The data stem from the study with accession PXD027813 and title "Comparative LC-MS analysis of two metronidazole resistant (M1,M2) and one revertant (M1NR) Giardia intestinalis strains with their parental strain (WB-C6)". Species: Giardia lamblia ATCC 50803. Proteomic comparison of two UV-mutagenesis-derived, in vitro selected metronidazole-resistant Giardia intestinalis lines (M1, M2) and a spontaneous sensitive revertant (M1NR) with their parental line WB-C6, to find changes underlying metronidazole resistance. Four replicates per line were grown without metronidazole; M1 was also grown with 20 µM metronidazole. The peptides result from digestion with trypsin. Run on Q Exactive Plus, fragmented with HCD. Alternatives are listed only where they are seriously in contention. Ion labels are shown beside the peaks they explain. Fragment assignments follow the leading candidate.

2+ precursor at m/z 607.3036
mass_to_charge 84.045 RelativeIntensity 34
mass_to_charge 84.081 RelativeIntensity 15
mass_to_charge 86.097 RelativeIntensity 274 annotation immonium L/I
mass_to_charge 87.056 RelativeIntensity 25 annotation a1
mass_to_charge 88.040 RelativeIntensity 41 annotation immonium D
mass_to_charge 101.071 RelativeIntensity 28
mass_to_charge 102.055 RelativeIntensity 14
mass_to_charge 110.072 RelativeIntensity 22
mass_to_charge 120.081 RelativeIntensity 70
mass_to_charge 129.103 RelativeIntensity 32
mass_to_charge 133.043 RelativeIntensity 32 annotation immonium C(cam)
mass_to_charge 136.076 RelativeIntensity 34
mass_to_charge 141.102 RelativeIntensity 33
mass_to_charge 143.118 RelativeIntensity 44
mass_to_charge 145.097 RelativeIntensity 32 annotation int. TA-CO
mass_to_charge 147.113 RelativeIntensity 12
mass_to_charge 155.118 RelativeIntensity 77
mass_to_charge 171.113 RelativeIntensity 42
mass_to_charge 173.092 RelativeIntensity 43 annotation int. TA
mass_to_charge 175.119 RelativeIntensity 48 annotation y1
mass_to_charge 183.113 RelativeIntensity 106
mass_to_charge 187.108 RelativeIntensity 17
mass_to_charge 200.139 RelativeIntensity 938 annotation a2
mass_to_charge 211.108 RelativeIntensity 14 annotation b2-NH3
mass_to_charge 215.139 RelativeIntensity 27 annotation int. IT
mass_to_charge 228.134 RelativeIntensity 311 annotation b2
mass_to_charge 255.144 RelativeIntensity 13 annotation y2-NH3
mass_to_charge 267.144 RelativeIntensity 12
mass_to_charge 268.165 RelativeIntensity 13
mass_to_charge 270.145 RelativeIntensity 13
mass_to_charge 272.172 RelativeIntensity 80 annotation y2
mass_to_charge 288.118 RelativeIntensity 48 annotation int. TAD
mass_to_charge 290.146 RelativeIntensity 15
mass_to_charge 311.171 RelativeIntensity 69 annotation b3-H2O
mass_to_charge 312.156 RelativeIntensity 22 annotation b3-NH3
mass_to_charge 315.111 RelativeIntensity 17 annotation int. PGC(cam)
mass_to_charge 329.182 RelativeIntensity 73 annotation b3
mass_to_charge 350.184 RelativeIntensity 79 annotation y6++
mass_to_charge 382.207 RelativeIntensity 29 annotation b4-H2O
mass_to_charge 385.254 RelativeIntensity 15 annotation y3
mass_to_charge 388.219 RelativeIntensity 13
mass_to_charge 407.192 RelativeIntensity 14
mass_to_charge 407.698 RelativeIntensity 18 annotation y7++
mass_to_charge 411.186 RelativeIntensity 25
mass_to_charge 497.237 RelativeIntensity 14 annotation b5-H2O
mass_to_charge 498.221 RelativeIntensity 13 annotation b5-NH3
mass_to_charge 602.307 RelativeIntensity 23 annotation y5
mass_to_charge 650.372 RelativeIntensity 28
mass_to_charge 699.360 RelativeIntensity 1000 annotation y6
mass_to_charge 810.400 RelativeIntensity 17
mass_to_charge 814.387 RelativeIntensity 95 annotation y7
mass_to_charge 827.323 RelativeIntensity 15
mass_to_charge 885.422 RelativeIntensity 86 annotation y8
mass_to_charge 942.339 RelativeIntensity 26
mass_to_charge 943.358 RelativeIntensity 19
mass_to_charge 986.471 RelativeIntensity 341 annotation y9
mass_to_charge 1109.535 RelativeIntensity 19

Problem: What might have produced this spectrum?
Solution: NITADPGC(cam)IPR [0.99]